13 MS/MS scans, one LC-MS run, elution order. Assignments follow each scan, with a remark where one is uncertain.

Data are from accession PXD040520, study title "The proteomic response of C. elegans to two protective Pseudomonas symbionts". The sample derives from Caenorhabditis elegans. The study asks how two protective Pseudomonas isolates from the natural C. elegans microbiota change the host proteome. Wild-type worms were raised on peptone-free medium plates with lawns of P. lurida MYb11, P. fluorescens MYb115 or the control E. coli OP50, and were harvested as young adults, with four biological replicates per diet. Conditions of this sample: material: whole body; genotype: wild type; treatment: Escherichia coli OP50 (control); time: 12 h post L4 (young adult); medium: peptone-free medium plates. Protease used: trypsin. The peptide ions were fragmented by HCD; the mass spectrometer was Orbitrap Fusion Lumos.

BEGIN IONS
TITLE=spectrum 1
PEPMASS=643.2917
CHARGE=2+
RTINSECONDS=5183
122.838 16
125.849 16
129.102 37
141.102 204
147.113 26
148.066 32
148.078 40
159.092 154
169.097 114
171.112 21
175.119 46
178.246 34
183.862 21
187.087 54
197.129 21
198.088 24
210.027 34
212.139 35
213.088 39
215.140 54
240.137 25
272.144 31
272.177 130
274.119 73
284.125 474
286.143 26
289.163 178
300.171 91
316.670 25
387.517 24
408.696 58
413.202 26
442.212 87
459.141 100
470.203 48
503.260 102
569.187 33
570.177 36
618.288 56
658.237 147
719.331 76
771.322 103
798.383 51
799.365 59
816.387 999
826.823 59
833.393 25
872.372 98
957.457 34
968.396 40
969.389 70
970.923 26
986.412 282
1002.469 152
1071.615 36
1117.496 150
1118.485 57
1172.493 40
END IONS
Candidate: (+26)-AADWPTDVDNR
Estimated probability: 0.85
Alternatives: nothing close
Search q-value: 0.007
Fragment assignments:
816.387,y7
284.125,b3
141.102,a2
289.163,y2
159.092,imm W
1002.469,y8
1117.496,y9
169.097,b2
503.260,y4
442.212,a4
719.331,y6
799.365,y7-NH3
408.696,y7++
618.288,y5
798.383,y7-H2O
470.203,b4
175.119,y1
413.202,internal PTDV

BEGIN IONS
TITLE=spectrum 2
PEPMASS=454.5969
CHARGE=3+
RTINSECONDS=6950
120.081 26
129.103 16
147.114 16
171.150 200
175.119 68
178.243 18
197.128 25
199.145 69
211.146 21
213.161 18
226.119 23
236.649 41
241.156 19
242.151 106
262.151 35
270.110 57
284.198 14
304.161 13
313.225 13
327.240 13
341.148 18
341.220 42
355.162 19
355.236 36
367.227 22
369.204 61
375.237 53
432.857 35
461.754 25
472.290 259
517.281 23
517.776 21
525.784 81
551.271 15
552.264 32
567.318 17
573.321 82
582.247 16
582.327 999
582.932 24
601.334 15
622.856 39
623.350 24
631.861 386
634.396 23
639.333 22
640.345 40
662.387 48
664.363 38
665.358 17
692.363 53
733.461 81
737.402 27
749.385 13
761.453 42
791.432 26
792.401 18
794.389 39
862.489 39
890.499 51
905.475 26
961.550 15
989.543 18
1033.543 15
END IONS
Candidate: unknown

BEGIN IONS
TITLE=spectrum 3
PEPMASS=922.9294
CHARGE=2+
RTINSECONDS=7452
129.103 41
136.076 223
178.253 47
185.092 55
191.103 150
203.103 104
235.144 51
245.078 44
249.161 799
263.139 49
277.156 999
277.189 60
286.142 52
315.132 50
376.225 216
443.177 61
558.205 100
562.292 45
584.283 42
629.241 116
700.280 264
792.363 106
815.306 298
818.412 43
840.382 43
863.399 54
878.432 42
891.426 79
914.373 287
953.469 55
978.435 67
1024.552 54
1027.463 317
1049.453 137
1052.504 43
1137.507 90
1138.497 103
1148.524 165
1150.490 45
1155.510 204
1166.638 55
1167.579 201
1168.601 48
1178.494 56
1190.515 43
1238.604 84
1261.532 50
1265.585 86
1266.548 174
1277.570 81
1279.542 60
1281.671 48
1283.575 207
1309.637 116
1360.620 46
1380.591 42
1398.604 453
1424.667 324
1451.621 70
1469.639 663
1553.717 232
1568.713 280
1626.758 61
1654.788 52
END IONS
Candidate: LYVADQQLVDAADETTA + a sodium ion in place of a proton (+21.982 Da) (site open)
Estimated probability: 0.90
Alternatives: nothing close
Fragment assignments:
277.156,b2
249.161,a2
1469.639,y14
1398.604,y13
1027.463,y10
815.306,y8
914.373,y9
1568.713,y15
700.280,y7
1553.717,b14
136.076,imm Y
376.225,b3
1283.575,y12
1155.510,y11
1266.548,y12-NH3
191.103,y2
629.241,y6
203.103,internal TT
1138.497,y11-NH3
558.205,y5
1137.507,y11-H2O
1451.621,y14-H2O
443.177,y4
185.092,internal TT-H2O
286.142,internal VAD
235.144,internal YV-CO
315.132,internal ADQ
263.139,internal YV
562.292,b5
818.412,b7
1380.591,y13-H2O

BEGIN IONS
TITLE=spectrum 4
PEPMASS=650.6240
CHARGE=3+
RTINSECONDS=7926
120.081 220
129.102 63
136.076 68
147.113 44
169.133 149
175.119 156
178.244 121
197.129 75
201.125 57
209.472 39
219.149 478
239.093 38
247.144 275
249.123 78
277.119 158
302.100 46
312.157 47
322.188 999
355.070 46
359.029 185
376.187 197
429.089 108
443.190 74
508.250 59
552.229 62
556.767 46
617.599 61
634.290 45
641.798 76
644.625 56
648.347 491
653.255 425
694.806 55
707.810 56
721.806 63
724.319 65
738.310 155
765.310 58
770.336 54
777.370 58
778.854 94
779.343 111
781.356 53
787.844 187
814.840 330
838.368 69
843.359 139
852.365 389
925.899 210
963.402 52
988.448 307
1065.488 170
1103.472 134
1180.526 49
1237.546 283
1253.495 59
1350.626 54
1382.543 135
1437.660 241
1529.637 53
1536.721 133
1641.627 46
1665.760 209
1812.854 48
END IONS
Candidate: VFEVSLGDLNNSEADFR with a calcium ion in place of two protons (+37.947 Da); the site is not settled
Estimated probability: 0.90
Alternatives: nothing close
Fragment assignments:
322.188,y2
219.149,a2
852.365,y15++
1237.546,y11
247.144,b2
1437.660,y13
120.081,imm F
925.899,y16++
1065.488,y9
175.119,y1
843.359,y15-H2O++
1536.721,y14
838.368,y7
724.319,y6
617.599,y16+++
508.250,y4
201.125,internal SL
644.625,precursor-H2O+++
770.336,b7
1350.626,y12
1180.526,y10

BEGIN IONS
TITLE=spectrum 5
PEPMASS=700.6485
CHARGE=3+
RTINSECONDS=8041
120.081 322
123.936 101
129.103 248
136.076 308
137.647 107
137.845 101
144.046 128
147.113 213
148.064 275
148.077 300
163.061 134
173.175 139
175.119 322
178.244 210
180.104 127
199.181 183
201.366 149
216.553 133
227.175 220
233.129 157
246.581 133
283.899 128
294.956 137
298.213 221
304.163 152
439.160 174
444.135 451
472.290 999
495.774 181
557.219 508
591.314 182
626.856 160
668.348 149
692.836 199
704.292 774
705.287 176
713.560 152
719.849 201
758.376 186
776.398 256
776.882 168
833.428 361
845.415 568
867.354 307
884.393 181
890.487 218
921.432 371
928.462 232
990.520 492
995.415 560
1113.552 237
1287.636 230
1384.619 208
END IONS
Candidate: C(pyrocam)YHIFYQIM(ox)SGNDPSLR
Estimated probability: 0.70
Alternatives: nothing close
Fragment assignments:
472.290,y4
704.292,b5
845.415,y8
995.415,b7
557.219,b4
444.135,b3
120.081,imm F
175.119,y1
136.076,imm Y
867.354,b6
758.376,y7

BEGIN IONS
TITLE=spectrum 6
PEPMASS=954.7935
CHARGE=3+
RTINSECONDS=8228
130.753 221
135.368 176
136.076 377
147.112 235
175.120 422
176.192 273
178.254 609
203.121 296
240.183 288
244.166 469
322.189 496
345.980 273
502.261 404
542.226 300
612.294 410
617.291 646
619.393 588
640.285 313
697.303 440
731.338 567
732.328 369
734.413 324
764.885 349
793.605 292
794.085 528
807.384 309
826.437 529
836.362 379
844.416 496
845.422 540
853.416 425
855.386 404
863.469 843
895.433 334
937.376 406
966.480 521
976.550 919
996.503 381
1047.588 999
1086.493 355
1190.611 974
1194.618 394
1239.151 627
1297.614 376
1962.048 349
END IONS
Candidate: C(cam)VGSHVGVSIGEDGPSQM(ox)ALEDLAIFR picked at isotope +2
Estimated probability: 0.90
Alternatives: nothing close
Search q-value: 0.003
Fragment assignments:
1047.588,y9
976.550,y8
863.469,y7
619.393,y5
322.189,y2
697.303,b7
175.120,y1
612.294,a6
1194.618,y10
996.503,b10
895.433,y16-H2O++
734.413,y6
640.285,b6

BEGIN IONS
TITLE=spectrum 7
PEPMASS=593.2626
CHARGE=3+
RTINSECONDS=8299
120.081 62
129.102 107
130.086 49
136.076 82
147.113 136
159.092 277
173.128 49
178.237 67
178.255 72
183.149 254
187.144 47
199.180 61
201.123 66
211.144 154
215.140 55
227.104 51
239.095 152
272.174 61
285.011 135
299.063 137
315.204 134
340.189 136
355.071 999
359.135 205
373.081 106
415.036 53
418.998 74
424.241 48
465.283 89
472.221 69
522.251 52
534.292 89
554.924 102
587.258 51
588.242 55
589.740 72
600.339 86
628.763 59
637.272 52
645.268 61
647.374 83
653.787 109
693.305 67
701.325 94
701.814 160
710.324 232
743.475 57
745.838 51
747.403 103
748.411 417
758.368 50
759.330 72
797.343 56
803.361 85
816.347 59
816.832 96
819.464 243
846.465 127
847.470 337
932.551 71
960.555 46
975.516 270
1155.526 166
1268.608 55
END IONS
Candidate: none found

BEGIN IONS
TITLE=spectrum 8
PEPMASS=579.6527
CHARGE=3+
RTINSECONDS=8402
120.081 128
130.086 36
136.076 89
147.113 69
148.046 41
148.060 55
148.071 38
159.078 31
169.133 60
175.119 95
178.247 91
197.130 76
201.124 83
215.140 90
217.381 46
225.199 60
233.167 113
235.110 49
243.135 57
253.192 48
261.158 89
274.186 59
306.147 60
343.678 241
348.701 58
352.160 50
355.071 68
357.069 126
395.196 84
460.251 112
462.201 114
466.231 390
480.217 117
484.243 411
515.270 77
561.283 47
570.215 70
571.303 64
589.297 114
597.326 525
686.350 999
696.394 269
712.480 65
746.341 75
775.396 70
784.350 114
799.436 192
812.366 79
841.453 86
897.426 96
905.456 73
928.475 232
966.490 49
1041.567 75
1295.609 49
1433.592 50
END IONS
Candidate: (+26)-LGESAIVIELPEGEVR
Estimated probability: 0.90
Alternatives: nothing close
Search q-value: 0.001
Fragment assignments:
686.350,y6
597.326,b6
484.243,b5
466.231,b5-H2O
696.394,b7
343.678,y6++
928.475,y8
799.436,y7
589.297,y5
460.251,y4
175.119,y1
215.140,internal IE-CO
395.196,b4-H2O
197.130,b2
1041.567,y9
169.133,a2
274.186,y2
243.135,internal IE
159.078,internal SA

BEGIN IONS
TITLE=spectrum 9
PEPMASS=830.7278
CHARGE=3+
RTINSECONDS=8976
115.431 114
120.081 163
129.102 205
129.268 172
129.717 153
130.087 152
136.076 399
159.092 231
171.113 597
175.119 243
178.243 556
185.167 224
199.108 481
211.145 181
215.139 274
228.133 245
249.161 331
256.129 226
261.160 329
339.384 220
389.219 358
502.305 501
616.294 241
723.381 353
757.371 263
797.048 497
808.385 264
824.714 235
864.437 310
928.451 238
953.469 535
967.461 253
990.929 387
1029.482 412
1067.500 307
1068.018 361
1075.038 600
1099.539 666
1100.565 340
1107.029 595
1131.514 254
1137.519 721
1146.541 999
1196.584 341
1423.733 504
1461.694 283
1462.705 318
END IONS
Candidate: TPPTLEQFDPLNPGEWQLGAGGK and a potassium ion in place of a proton (+37.956 Da), position not fixed by the fragments
Estimated probability: 0.40
Alternatives: nothing close
Fragment assignments:
1146.541,y21++
1137.519,y11
171.113,a2
502.305,y6
797.048,y22+++
199.108,b2
1029.482,b9
990.929,y18++
389.219,y5
261.160,y3
1462.705,y14 isotope
1461.694,y14
824.714,precursor-H2O+++
159.092,imm W
129.102,y1-H2O
120.081,imm F
130.087,y1-NH3

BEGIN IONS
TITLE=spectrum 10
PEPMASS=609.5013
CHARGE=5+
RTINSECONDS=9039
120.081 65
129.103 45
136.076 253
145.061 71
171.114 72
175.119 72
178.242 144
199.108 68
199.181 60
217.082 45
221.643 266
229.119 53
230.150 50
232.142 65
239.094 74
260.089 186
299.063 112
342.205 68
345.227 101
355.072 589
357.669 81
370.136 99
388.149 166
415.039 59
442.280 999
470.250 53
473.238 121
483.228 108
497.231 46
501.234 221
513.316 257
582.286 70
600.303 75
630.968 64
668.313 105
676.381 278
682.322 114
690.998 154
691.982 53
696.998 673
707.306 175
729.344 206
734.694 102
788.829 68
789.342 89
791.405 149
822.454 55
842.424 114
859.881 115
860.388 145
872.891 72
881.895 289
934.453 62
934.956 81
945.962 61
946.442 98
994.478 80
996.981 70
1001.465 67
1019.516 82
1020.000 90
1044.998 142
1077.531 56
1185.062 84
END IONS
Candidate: SGDAGIVELIPTKPLC(cam)VESFTDYAPLGR with a calcium ion in place of two protons (+37.947 Da) (unlocalised)
Estimated probability: 0.90
Alternatives: nothing close
Fragment assignments:
442.280,y4
696.998,y18+++
881.895,y15++
676.381,y6
221.643,y4++
513.316,y5
136.076,imm Y
501.234,b6
729.344,b8
260.089,b3
388.149,b5
791.405,y7
1044.998,y18++
473.238,a6
842.424,b9
483.228,b6-H2O
734.694,y19+++
345.227,y3
370.136,b5-H2O
994.478,b19-NH3++
600.303,b7
175.119,y1
872.891,y15-H2O++
171.114,internal GI
145.061,b2
582.286,b7-H2O
199.108,internal PT
342.205,internal IVE
120.081,imm F
232.142,y2
630.968,y16+++
229.119,internal VE
230.150,internal TK
217.082,internal TD

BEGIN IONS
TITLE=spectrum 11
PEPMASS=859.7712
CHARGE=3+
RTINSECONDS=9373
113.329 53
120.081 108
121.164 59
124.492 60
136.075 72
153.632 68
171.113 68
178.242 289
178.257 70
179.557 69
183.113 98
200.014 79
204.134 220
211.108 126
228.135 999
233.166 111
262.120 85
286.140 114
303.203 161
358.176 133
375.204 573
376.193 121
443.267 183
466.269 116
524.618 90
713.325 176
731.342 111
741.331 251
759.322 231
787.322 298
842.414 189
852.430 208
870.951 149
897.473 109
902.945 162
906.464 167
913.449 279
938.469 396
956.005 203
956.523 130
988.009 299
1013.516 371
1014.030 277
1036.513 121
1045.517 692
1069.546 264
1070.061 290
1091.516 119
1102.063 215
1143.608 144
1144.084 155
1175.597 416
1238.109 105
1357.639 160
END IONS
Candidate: no confident match

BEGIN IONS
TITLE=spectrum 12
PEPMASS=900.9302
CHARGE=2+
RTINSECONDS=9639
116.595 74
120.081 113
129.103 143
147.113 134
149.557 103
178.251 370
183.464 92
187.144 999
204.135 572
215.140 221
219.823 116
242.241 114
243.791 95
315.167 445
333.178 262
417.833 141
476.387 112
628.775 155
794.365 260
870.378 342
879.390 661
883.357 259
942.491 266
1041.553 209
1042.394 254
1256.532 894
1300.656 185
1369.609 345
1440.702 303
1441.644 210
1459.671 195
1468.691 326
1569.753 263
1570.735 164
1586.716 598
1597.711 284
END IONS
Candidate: TLGDDEEVLFDLVEGK, carrying a sodium ion in place of a proton (+21.982 Da) at an undetermined site
Estimated probability: 0.90
Alternatives: nothing close
Fragment assignments:
187.144,a2
1256.532,b11
1586.716,y14
204.135,y2
315.167,y3-H2O
1369.609,b12
1468.691,b13
1597.711,b14
942.491,y8
333.178,y3
215.140,b2
1041.553,y9
129.103,y1-H2O
147.113,y1
120.081,imm F

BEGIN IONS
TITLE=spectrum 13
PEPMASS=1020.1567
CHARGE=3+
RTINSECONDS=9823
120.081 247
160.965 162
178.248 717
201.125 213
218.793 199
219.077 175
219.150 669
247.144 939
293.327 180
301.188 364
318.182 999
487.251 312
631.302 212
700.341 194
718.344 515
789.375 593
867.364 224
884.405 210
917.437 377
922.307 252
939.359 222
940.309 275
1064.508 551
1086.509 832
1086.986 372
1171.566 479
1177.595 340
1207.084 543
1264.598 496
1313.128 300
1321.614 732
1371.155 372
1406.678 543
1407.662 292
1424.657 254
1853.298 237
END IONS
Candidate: VFAVNDAGLSDLAELDQTLFQASGSGEGPK and a sodium ion in place of a proton (+21.982 Da), position not fixed by the fragments
Estimated probability: 0.90
Alternatives: nothing close
Fragment assignments:
318.182,b3
247.144,b2
1086.509,y21++
1321.614,y26++
219.150,a2
789.375,y9
1064.508,y11
1207.084,y24++
1406.678,y14
718.344,y8
1264.598,y25++
1171.566,y23++
917.437,y10
1371.155,y27++
301.188,y3
1177.595,y12
487.251,y5
1407.662,b14-NH3
1424.657,b14
120.081,imm F
201.125,internal LS
631.302,y7
700.341,b7-NH3